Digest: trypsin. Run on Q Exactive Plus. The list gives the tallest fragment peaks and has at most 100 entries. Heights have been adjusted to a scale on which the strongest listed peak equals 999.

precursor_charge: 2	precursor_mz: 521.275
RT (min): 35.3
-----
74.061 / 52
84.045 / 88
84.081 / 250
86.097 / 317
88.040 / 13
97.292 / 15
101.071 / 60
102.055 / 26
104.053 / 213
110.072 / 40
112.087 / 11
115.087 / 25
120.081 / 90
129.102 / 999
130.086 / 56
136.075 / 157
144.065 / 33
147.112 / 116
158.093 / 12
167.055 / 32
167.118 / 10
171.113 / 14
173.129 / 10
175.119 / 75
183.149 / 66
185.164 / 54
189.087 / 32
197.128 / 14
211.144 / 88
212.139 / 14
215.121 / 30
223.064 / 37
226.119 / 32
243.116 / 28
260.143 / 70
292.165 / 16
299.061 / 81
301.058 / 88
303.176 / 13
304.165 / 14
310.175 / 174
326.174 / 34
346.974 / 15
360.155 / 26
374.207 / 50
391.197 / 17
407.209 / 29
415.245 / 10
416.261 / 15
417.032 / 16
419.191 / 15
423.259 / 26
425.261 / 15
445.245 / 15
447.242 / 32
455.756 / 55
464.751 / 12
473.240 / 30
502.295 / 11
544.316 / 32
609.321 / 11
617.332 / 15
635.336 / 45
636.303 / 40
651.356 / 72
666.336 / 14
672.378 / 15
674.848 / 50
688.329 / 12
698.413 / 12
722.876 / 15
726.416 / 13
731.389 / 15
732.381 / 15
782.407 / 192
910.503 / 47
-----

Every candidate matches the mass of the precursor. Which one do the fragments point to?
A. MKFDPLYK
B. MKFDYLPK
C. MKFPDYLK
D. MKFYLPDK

A - MKFDPLYK. A count of matched b and y ions gives 10 for A, 7 for B, 8 for C and 7 for D.

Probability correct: 0.99
Peak annotations: 84.081: immonium K-NH3, 86.097: immonium L/I, 88.040: immonium D, 104.053: immonium M, 120.081: immonium F, 129.102: y1-H2O, 130.086: y1-NH3, 136.075: immonium Y, 147.112: y1, 243.116: b2-NH3, 260.143: b2, 292.165: y2-H2O, 310.175: y2, 360.155: int(FDP), 374.207: int(PLY), 391.197: int(KFD), 407.209: b3, 423.259: y3, 447.242: y7-NH3^2+, 455.756: y7^2+, 473.240: int(FDPL), 617.332: y5-H2O, 635.336: y5, 732.381: b6, 782.407: y6, 910.503: y7